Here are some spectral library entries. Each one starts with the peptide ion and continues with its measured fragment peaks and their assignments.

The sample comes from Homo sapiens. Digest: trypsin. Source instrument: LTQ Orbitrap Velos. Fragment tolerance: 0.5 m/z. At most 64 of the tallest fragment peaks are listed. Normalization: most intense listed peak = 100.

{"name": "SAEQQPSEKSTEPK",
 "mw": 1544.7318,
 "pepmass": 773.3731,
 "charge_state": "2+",
 "ions": [
  {"peak_mz": 226.3, "y": 11, "annotation": "y2-H2O"},
  {"peak_mz": 244.2, "y": 4, "annotation": "y2"},
  {"peak_mz": 250.7, "y": 2},
  {"peak_mz": 257.9, "y": 8},
  {"peak_mz": 259.1, "y": 4},
  {"peak_mz": 288.1, "y": 15, "annotation": "b3"},
  {"peak_mz": 309.0, "y": 6},
  {"peak_mz": 351.2, "y": 9},
  {"peak_mz": 354.1, "y": 5},
  {"peak_mz": 368.3, "y": 4},
  {"peak_mz": 373.9, "y": 2},
  {"peak_mz": 398.5, "y": 9},
  {"peak_mz": 408.4, "y": 2},
  {"peak_mz": 416.0, "y": 25, "annotation": "b4"},
  {"peak_mz": 434.6, "y": 5},
  {"peak_mz": 438.1, "y": 5},
  {"peak_mz": 477.3, "y": 2},
  {"peak_mz": 508.1, "y": 8},
  {"peak_mz": 526.4, "y": 15},
  {"peak_mz": 545.2, "y": 5},
  {"peak_mz": 557.0, "y": 18},
  {"peak_mz": 561.2, "y": 53, "annotation": "y5"},
  {"peak_mz": 575.1, "y": 7},
  {"peak_mz": 584.3, "y": 8},
  {"peak_mz": 617.5, "y": 6},
  {"peak_mz": 621.7, "y": 18},
  {"peak_mz": 624.7, "y": 3},
  {"peak_mz": 630.1, "y": 8, "annotation": "y11^2+"},
  {"peak_mz": 671.8, "y": 19},
  {"peak_mz": 685.1, "y": 7},
  {"peak_mz": 686.0, "y": 7},
  {"peak_mz": 689.2, "y": 43, "annotation": "y6"},
  {"peak_mz": 694.3, "y": 5, "annotation": "y12^2+"},
  {"peak_mz": 709.6, "y": 5},
  {"peak_mz": 726.3, "y": 7},
  {"peak_mz": 729.4, "y": 12},
  {"peak_mz": 733.9, "y": 11},
  {"peak_mz": 754.9, "y": 29},
  {"peak_mz": 759.1, "y": 40},
  {"peak_mz": 764.9, "y": 18},
  {"peak_mz": 818.4, "y": 5, "annotation": "y7"},
  {"peak_mz": 821.0, "y": 5},
  {"peak_mz": 839.5, "y": 2},
  {"peak_mz": 857.2, "y": 8, "annotation": "b8"},
  {"peak_mz": 879.9, "y": 20},
  {"peak_mz": 940.9, "y": 21},
  {"peak_mz": 985.6, "y": 13, "annotation": "b9"},
  {"peak_mz": 1002.4, "y": 100, "annotation": "y9"},
  {"peak_mz": 1003.3, "y": 42, "annotation": "y9 iso1"},
  {"peak_mz": 1014.2, "y": 3},
  {"peak_mz": 1050.6, "y": 8},
  {"peak_mz": 1072.1, "y": 9},
  {"peak_mz": 1112.4, "y": 11, "annotation": "y10-H2O"},
  {"peak_mz": 1113.7, "y": 7},
  {"peak_mz": 1173.4, "y": 4, "annotation": "b11"},
  {"peak_mz": 1241.7, "y": 5},
  {"peak_mz": 1249.2, "y": 3},
  {"peak_mz": 1284.3, "y": 4},
  {"peak_mz": 1285.7, "y": 5},
  {"peak_mz": 1302.0, "y": 36},
  {"peak_mz": 1302.8, "y": 54, "annotation": "b12"},
  {"peak_mz": 1303.8, "y": 7, "annotation": "b12 iso1"},
  {"peak_mz": 1418.5, "y": 14},
  {"peak_mz": 1464.0, "y": 3}
]}
Posterior probability: 0.99

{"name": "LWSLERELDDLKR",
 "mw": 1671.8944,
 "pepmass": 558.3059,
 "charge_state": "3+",
 "ions": [
  {"peak_mz": 175.1, "y": 2},
  {"peak_mz": 187.1, "y": 2},
  {"peak_mz": 266.2, "y": 9, "annotation": "y4^2+"},
  {"peak_mz": 272.2, "y": 2, "annotation": "a2"},
  {"peak_mz": 300.0, "y": 5},
  {"peak_mz": 324.4, "y": 2},
  {"peak_mz": 355.4, "y": 3},
  {"peak_mz": 380.1, "y": 2},
  {"peak_mz": 416.3, "y": 4, "annotation": "y3"},
  {"peak_mz": 417.5, "y": 2},
  {"peak_mz": 452.8, "y": 9, "annotation": "y11-H2O^3+"},
  {"peak_mz": 468.3, "y": 2},
  {"peak_mz": 491.6, "y": 3},
  {"peak_mz": 496.1, "y": 2},
  {"peak_mz": 500.3, "y": 2, "annotation": "b4"},
  {"peak_mz": 506.1, "y": 3},
  {"peak_mz": 509.6, "y": 2},
  {"peak_mz": 513.4, "y": 7},
  {"peak_mz": 514.4, "y": 2},
  {"peak_mz": 520.7, "y": 2},
  {"peak_mz": 531.5, "y": 9, "annotation": "y4"},
  {"peak_mz": 536.0, "y": 8},
  {"peak_mz": 540.2, "y": 2},
  {"peak_mz": 542.9, "y": 3},
  {"peak_mz": 544.0, "y": 15},
  {"peak_mz": 546.5, "y": 6},
  {"peak_mz": 547.2, "y": 2},
  {"peak_mz": 549.2, "y": 15},
  {"peak_mz": 549.9, "y": 3},
  {"peak_mz": 582.7, "y": 2},
  {"peak_mz": 583.4, "y": 10},
  {"peak_mz": 587.7, "y": 3},
  {"peak_mz": 620.3, "y": 2},
  {"peak_mz": 626.0, "y": 2},
  {"peak_mz": 643.7, "y": 5},
  {"peak_mz": 644.5, "y": 4},
  {"peak_mz": 646.4, "y": 4, "annotation": "y5"},
  {"peak_mz": 647.4, "y": 2},
  {"peak_mz": 652.2, "y": 14},
  {"peak_mz": 653.1, "y": 2},
  {"peak_mz": 659.3, "y": 2},
  {"peak_mz": 665.7, "y": 3},
  {"peak_mz": 667.0, "y": 3},
  {"peak_mz": 669.7, "y": 2},
  {"peak_mz": 678.4, "y": 11, "annotation": "y11-H2O^2+"},
  {"peak_mz": 679.3, "y": 2},
  {"peak_mz": 687.5, "y": 100, "annotation": "y11^2+"},
  {"peak_mz": 688.4, "y": 12},
  {"peak_mz": 714.3, "y": 3},
  {"peak_mz": 738.0, "y": 4},
  {"peak_mz": 741.2, "y": 3},
  {"peak_mz": 759.0, "y": 5},
  {"peak_mz": 763.9, "y": 3},
  {"peak_mz": 768.0, "y": 2},
  {"peak_mz": 780.5, "y": 12, "annotation": "y12^2+"},
  {"peak_mz": 781.4, "y": 3},
  {"peak_mz": 791.3, "y": 4},
  {"peak_mz": 808.3, "y": 3},
  {"peak_mz": 820.2, "y": 3},
  {"peak_mz": 843.4, "y": 4},
  {"peak_mz": 881.8, "y": 2},
  {"peak_mz": 938.4, "y": 2},
  {"peak_mz": 958.3, "y": 2},
  {"peak_mz": 1142.4, "y": 2}
]}
Posterior probability: 0.99

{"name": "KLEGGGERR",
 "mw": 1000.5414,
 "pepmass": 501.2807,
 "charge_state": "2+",
 "ions": [
  {"peak_mz": 175.1, "y": 18, "annotation": "y1"},
  {"peak_mz": 224.2, "y": 3},
  {"peak_mz": 242.2, "y": 4, "annotation": "b2"},
  {"peak_mz": 271.4, "y": 4},
  {"peak_mz": 279.4, "y": 2},
  {"peak_mz": 296.3, "y": 2},
  {"peak_mz": 313.2, "y": 19, "annotation": "y2-H2O"},
  {"peak_mz": 314.3, "y": 5},
  {"peak_mz": 316.1, "y": 10, "annotation": "y6^2+"},
  {"peak_mz": 316.8, "y": 3},
  {"peak_mz": 331.2, "y": 35, "annotation": "y2"},
  {"peak_mz": 332.3, "y": 5},
  {"peak_mz": 353.3, "y": 9, "annotation": "b3-H2O"},
  {"peak_mz": 354.1, "y": 2},
  {"peak_mz": 366.2, "y": 4},
  {"peak_mz": 371.4, "y": 13},
  {"peak_mz": 378.3, "y": 4},
  {"peak_mz": 380.8, "y": 20, "annotation": "y7^2+"},
  {"peak_mz": 387.3, "y": 20},
  {"peak_mz": 414.3, "y": 3},
  {"peak_mz": 419.7, "y": 5},
  {"peak_mz": 423.1, "y": 10},
  {"peak_mz": 428.3, "y": 4, "annotation": "b4"},
  {"peak_mz": 429.8, "y": 2},
  {"peak_mz": 437.4, "y": 21, "annotation": "y8^2+"},
  {"peak_mz": 453.6, "y": 3},
  {"peak_mz": 457.2, "y": 7, "annotation": "a5"},
  {"peak_mz": 462.4, "y": 11},
  {"peak_mz": 471.3, "y": 9},
  {"peak_mz": 472.0, "y": 8},
  {"peak_mz": 475.2, "y": 5},
  {"peak_mz": 478.6, "y": 3},
  {"peak_mz": 479.5, "y": 4},
  {"peak_mz": 483.0, "y": 11},
  {"peak_mz": 484.0, "y": 22},
  {"peak_mz": 484.8, "y": 5},
  {"peak_mz": 492.2, "y": 100, "annotation": "p-H2O^2+"},
  {"peak_mz": 492.9, "y": 92},
  {"peak_mz": 579.4, "y": 4},
  {"peak_mz": 586.2, "y": 3},
  {"peak_mz": 613.3, "y": 5, "annotation": "y6-H2O"},
  {"peak_mz": 614.3, "y": 5, "annotation": "y6-NH3"},
  {"peak_mz": 631.2, "y": 22, "annotation": "y6"},
  {"peak_mz": 632.4, "y": 6, "annotation": "y6 iso1"},
  {"peak_mz": 636.3, "y": 7},
  {"peak_mz": 643.4, "y": 4},
  {"peak_mz": 653.3, "y": 9, "annotation": "b7-H2O"},
  {"peak_mz": 654.4, "y": 3},
  {"peak_mz": 671.2, "y": 48, "annotation": "b7"},
  {"peak_mz": 672.3, "y": 10, "annotation": "b7 iso1"},
  {"peak_mz": 700.1, "y": 4},
  {"peak_mz": 716.5, "y": 4},
  {"peak_mz": 742.5, "y": 8},
  {"peak_mz": 743.4, "y": 3},
  {"peak_mz": 760.3, "y": 4, "annotation": "y7"},
  {"peak_mz": 785.5, "y": 3},
  {"peak_mz": 811.4, "y": 4},
  {"peak_mz": 813.5, "y": 3},
  {"peak_mz": 815.5, "y": 3},
  {"peak_mz": 827.3, "y": 26, "annotation": "b8"},
  {"peak_mz": 828.3, "y": 12, "annotation": "b8 iso1"},
  {"peak_mz": 845.4, "y": 15},
  {"peak_mz": 846.5, "y": 4},
  {"peak_mz": 856.4, "y": 5, "annotation": "y8-NH3"}
]}
Posterior probability: 0.99

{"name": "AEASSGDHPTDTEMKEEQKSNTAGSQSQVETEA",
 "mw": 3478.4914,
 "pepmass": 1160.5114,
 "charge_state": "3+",
 "ions": [
  {"peak_mz": 755.2, "y": 28, "annotation": "b8"},
  {"peak_mz": 756.2, "y": 9, "annotation": "b8 iso1"},
  {"peak_mz": 844.1, "y": 10, "annotation": "b16^2+"},
  {"peak_mz": 908.3, "y": 18, "annotation": "b17^2+"},
  {"peak_mz": 909.1, "y": 10},
  {"peak_mz": 954.8, "y": 12},
  {"peak_mz": 972.4, "y": 19, "annotation": "b18^2+"},
  {"peak_mz": 1005.1, "y": 10},
  {"peak_mz": 1011.4, "y": 16},
  {"peak_mz": 1027.7, "y": 10},
  {"peak_mz": 1029.1, "y": 10},
  {"peak_mz": 1036.6, "y": 32, "annotation": "b19^2+"},
  {"peak_mz": 1041.7, "y": 14},
  {"peak_mz": 1042.7, "y": 16},
  {"peak_mz": 1047.8, "y": 12},
  {"peak_mz": 1048.6, "y": 18},
  {"peak_mz": 1050.3, "y": 9, "annotation": "b11-H2O"},
  {"peak_mz": 1054.4, "y": 33, "annotation": "b30^3+"},
  {"peak_mz": 1061.8, "y": 16},
  {"peak_mz": 1063.8, "y": 11},
  {"peak_mz": 1064.6, "y": 18},
  {"peak_mz": 1068.5, "y": 32, "annotation": "b11"},
  {"peak_mz": 1069.5, "y": 13, "annotation": "b11 iso1"},
  {"peak_mz": 1070.5, "y": 28},
  {"peak_mz": 1076.3, "y": 21},
  {"peak_mz": 1082.2, "y": 38},
  {"peak_mz": 1088.3, "y": 20},
  {"peak_mz": 1091.6, "y": 15, "annotation": "y20^2+"},
  {"peak_mz": 1094.0, "y": 40, "annotation": "y31^3+"},
  {"peak_mz": 1113.3, "y": 25},
  {"peak_mz": 1118.8, "y": 17},
  {"peak_mz": 1119.6, "y": 26},
  {"peak_mz": 1125.1, "y": 81},
  {"peak_mz": 1128.2, "y": 16, "annotation": "b21-H2O^2+"},
  {"peak_mz": 1131.2, "y": 100},
  {"peak_mz": 1137.2, "y": 33, "annotation": "b21^2+"},
  {"peak_mz": 1143.0, "y": 40},
  {"peak_mz": 1148.8, "y": 11},
  {"peak_mz": 1206.7, "y": 55, "annotation": "y22^2+"},
  {"peak_mz": 1214.3, "y": 16},
  {"peak_mz": 1223.3, "y": 40, "annotation": "b23^2+"},
  {"peak_mz": 1251.8, "y": 25, "annotation": "b24^2+"},
  {"peak_mz": 1295.2, "y": 17, "annotation": "b25^2+"},
  {"peak_mz": 1298.4, "y": 15, "annotation": "b13"},
  {"peak_mz": 1341.3, "y": 10},
  {"peak_mz": 1354.3, "y": 21},
  {"peak_mz": 1358.9, "y": 20},
  {"peak_mz": 1359.7, "y": 33},
  {"peak_mz": 1363.1, "y": 55, "annotation": "y25^2+"},
  {"peak_mz": 1393.8, "y": 13, "annotation": "b27-H2O^2+"},
  {"peak_mz": 1402.8, "y": 16, "annotation": "b27^2+"},
  {"peak_mz": 1423.0, "y": 14},
  {"peak_mz": 1430.4, "y": 11},
  {"peak_mz": 1431.7, "y": 32, "annotation": "y26^2+"},
  {"peak_mz": 1432.5, "y": 14},
  {"peak_mz": 1466.9, "y": 33, "annotation": "b28^2+"},
  {"peak_mz": 1507.7, "y": 14},
  {"peak_mz": 1516.0, "y": 22},
  {"peak_mz": 1516.7, "y": 47},
  {"peak_mz": 1517.5, "y": 16},
  {"peak_mz": 1536.6, "y": 10, "annotation": "y15"},
  {"peak_mz": 1572.4, "y": 9},
  {"peak_mz": 1580.9, "y": 20, "annotation": "b30^2+"},
  {"peak_mz": 1581.6, "y": 13}
]}
Posterior probability: 0.99